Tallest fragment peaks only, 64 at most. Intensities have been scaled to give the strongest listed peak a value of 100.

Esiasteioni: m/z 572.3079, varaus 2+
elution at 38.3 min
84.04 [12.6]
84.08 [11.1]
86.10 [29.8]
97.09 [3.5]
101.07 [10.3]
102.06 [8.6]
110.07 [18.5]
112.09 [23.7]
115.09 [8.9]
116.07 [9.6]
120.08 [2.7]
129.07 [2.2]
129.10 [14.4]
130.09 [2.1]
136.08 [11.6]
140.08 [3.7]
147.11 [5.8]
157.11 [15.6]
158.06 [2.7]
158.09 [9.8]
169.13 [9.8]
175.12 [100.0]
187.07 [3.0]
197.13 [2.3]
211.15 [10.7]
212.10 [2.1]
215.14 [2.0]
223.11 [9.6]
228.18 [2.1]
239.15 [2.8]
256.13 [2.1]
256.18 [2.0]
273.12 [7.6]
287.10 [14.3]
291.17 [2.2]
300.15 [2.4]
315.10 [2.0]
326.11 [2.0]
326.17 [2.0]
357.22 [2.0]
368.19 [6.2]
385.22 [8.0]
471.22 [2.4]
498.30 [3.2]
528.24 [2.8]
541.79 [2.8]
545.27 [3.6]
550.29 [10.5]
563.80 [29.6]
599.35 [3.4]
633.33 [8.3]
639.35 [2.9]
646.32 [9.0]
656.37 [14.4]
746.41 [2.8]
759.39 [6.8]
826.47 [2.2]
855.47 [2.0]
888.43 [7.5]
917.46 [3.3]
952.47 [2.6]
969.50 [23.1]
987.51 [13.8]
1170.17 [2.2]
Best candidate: RVEITGPTDR
Confidence: firm, 99%
Alternative assignments: none close
Chemical formula: C47H82N16O17
Matched intensity: 65%
Order not shown by the fragments: P7-D9
Fragment assignments: Imm-E-H2O (84.04); Imm-L/I (86.10); Imm-E (102.06); Imm-R-NH3 (112.09); y1-H2O (157.11); y1-NH3 (158.09); y1 (175.12); internal IT-H2O (197.13); internal IT (215.14); a2 (228.18); b2-NH3 (239.15); internal TGP (256.13); b2 (256.18); y2-NH3 (273.12); b5-H2O 2+ (291.17); a3 (357.22); b3-NH3 (368.19); b3 (385.22); y4-NH3 (471.22); b4 (498.30); y5-NH3 (528.24); y5 (545.27); prec-NH3 2+ (563.80); b5 (599.35); b6-NH3 (639.35); y6 (646.32); b6 (656.37); y7 (759.39); y8 (888.43); b9-NH3 (952.47); b9 (969.50); y9 (987.51)

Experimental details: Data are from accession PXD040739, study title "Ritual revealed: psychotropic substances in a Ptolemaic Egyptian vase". Experimental condition: material: archaeological vase residue (pulverized pottery); extract: SDS digest with trypsin (S-Trap). Digestion: trypsin. Instrument: Q Exactive Plus; fragmentation: HCD.